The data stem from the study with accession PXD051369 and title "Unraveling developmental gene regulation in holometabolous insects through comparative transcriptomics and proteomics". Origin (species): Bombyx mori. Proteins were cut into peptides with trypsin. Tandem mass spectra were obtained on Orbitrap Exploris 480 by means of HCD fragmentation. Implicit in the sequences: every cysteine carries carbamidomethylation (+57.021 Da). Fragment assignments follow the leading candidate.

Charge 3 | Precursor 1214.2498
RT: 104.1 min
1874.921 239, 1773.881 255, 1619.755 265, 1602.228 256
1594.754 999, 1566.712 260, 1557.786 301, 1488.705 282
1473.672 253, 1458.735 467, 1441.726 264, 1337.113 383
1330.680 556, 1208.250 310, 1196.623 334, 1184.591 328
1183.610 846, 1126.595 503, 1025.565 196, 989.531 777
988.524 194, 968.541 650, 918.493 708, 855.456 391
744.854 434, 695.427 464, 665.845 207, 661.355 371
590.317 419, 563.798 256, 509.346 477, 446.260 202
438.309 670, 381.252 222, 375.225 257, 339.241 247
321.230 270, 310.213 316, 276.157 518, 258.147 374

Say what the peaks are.
276.16 [y2] | 375.23 [y3] | 446.26 [y4] | 590.32 [y6] | 661.36 [y7] | 918.49 [y10] | 989.53 [y11] | 1183.61 [y13] | 1330.68 [y14] | 665.85 [y14 2+] | 1458.74 [y15] | 1773.88 [y18] | 1874.92 [y19] | 1337.11 [y26 2+] | 1473.67 [y28 2+] | 1566.71 [y29 2+] | 1602.23 [y30 2+] | 339.24 [b3] | 438.31 [b4] | 509.35 [b5] | 695.43 [b6] | 855.46 [b7] | 968.54 [b8] | 1025.57 [b9] | 1488.71 [b13] | 744.85 [b13 2+] | 1619.76 [b14] | 258.15 [y2-H2O] | 1441.73 [y15-NH3] | 321.23 [b3-H2O] | 1208.25 [prec-H2O 3+] | 310.21 [internal-PLV] | 381.25 [internal-PLVA]

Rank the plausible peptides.
KPLVAWCIGTCSDMFTSEVQFGHAGSLAGSAVEK (0.99)

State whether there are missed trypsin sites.
Count: 0.